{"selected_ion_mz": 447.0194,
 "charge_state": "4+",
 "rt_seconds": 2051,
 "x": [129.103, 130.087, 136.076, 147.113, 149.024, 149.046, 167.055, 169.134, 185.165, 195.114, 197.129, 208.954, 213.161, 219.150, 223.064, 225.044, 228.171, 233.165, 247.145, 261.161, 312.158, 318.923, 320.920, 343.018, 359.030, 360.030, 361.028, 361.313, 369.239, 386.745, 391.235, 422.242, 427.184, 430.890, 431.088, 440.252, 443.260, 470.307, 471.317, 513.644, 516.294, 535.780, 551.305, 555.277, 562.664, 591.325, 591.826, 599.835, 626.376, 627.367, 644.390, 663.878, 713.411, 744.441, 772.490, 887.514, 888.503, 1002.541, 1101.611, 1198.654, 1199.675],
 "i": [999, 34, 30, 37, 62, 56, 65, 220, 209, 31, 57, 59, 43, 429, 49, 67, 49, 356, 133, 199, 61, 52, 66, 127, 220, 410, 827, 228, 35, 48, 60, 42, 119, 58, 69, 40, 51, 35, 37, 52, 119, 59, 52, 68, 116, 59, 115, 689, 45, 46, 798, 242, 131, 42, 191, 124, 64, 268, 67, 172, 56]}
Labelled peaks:
mz,ion
129.103,y1-H2O
130.087,y1-NH3
147.113,y1
169.134,internal PV-CO
185.165,internal LV-CO
197.129,internal PV
213.161,internal LV
219.150,a2
228.171,internal VK
233.165,internal FL-CO
247.145,b2
261.161,internal FL
312.158,internal PVD
386.745,y6(2+)
391.235,y3
427.184,internal PVDD
440.252,internal KPVD
513.644,y13(3+)
551.305,y9(2+)
555.277,internal PVDDK
562.664,y14(3+)
591.325,y10-NH3(2+)
599.835,y10(2+)
627.367,y5-NH3
644.390,y5
663.878,y11(2+)
713.411,y12(2+)
772.490,y6
887.514,y7
1002.541,y8
1101.611,y9
1198.654,y10
Interpretation: VFLVKPVDDKPRPFK
Assignment confidence: almost certain
Could also be: nothing close
Modified residues: none | Monoisotopic mass: 1784.0349 Da | Precursor error: +7.6 ppm | Backbone bonds with an ion: 12 of 14 | Protein match: Large ribosomal subunit protein uL18 (rpl5, Q54XX3) | Residues: 129-143 | Species: Dictyostelium discoideum | Precursor neutral mass: 1784.048 Da

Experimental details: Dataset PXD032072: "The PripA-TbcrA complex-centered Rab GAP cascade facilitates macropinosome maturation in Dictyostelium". Sample origin: Dictyostelium discoideum. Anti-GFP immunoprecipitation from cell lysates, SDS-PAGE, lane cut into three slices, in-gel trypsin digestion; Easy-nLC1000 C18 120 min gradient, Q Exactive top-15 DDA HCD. Proteolysis: trypsin. Note that the data were acquired on Q Exactive with HCD fragmentation.